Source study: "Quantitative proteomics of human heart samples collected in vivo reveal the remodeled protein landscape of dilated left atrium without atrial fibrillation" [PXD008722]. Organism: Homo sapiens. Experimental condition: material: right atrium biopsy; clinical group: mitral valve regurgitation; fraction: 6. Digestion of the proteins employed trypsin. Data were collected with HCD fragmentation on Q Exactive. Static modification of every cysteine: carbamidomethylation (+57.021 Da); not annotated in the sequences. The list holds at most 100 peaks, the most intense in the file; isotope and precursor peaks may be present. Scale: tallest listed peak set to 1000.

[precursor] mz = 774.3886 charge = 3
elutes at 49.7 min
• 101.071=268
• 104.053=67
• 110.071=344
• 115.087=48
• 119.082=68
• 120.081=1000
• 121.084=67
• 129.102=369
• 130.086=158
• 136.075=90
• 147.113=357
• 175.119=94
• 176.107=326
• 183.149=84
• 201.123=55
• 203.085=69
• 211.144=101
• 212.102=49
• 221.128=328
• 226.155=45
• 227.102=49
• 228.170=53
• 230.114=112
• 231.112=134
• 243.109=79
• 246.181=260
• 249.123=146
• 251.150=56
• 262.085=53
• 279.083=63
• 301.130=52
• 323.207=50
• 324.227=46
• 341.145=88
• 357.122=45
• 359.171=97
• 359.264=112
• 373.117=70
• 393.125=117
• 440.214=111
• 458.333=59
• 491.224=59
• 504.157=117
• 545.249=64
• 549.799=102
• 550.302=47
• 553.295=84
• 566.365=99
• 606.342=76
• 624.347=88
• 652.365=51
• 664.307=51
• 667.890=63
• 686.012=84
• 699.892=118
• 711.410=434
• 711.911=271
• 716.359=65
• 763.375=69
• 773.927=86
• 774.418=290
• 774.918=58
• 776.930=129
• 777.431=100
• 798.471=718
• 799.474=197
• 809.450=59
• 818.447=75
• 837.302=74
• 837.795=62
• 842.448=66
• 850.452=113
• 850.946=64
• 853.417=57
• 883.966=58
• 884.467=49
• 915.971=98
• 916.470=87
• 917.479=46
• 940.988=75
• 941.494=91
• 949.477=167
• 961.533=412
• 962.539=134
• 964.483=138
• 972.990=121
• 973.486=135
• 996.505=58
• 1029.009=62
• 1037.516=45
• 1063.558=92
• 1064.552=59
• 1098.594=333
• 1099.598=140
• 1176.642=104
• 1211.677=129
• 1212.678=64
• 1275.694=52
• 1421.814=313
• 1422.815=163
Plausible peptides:
  FTQNMM(ox)MPIIHYPNEVIVK | 55%
  FTQNM(ox)MMPIIHYPNEVIVK | 45%
Protein match: NAD(P)H oxidoreductase RTN4IP1, mitochondrial (RTN4IP1, Q8WWV3)
Taxon: Homo sapiens
Annotation, assuming the first:
  101.071 imm. Q
  104.053 imm. M
  110.071 imm. H
  120.081 imm. F
  121.084 imm. F isotope
  129.102 y1-H2O
  130.086 y1-NH3
  136.075 imm. Y
  147.113 y1
  183.149 PI-CO internal
  211.144 PI internal
  212.102 PN internal
  221.128 a2
  228.170 y2-H2O
  230.114 TQ internal
  231.112 b2-H2O
  243.109 QN internal
  246.181 y2
  249.123 b2
  251.150 IH internal
  279.083 MM(ox) internal
  301.130 HY internal
  324.227 PII internal
  341.145 PNE internal
  359.171 b3-H2O
  359.264 y3
  393.125 NMM(ox) internal
  440.214 PNEV internal
  458.333 y4
  491.224 b4
  549.799 y9 2+
  550.302 y9 2+ isotope
  553.295 PNEVI internal
  606.342 y10 2+
  624.347 PIIHY internal
  652.365 PNEVIV internal
  711.410 y12 2+
  711.911 y12 2+ isotope
  776.930 y13 2+
  777.431 y13 2+ isotope
  798.471 y7
  799.474 y7 isotope
  818.447 y14-CH4SO 2+
  850.452 y14 2+
  883.966 y15-CH4SO 2+
  884.467 y15-CH4SO 2+ isotope
  915.971 y15 2+
  916.470 y15 2+ isotope
  940.988 y16-CH4SO 2+
  941.494 y16-CH4SO 2+ isotope
  961.533 y8
  962.539 y8 isotope
  964.483 y16-NH3 2+
  972.990 y16 2+
  973.486 y16 2+ isotope
  1098.594 y9
  1099.598 y9 isotope
  1211.677 y10
  1212.678 y10 isotope
  1421.814 y12
  1422.815 y12 isotope